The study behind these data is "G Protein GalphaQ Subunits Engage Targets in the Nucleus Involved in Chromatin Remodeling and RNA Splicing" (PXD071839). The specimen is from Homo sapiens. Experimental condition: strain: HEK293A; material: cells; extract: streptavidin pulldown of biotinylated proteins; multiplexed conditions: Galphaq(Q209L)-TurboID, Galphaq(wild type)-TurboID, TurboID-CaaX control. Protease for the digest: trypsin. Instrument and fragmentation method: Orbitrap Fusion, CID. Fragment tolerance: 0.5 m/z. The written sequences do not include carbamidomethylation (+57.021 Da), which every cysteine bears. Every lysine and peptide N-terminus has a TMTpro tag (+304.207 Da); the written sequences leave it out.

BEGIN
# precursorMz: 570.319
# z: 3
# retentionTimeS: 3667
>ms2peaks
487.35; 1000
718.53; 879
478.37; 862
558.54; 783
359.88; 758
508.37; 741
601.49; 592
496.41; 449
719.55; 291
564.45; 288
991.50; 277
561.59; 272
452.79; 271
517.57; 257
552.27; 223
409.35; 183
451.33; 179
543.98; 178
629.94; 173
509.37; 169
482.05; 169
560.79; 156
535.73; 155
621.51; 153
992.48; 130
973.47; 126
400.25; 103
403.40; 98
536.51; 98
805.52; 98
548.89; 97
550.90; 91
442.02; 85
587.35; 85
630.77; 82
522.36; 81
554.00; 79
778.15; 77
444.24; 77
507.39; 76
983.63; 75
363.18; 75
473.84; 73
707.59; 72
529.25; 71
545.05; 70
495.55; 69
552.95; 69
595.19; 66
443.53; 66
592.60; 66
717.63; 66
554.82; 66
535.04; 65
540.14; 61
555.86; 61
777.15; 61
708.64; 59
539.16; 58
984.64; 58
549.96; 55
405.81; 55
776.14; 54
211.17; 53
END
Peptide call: SHSSNSSPIGK - 0.99
Mods: only the fixed ones
Formula: C60[13C]14H123N17[15N]4O24
Bonds covered: 7 of 10
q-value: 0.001
Precursor neutral mass: 1707.935 Da
Residues whose order the peaks leave open: S1-H2, S3-N5
Peak annotations: b7-H2O++ 487.35 | y4 718.53 | y4++ 359.88 | y2 508.37 | b9++ 601.49 | b7++ 496.41 | y4 isotope 719.55 | parent-H2O+++ 564.45 | b7 991.50 | b6++ 452.79 | b5++ 409.35 | y1 451.33 | b10++ 629.94 | y2 isotope 509.37 | y3 621.51 | b7 isotope 992.48 | b7-H2O 973.47 | b5-H2O++ 400.25 | y5++ 403.40 | y5 805.52 | b2 529.25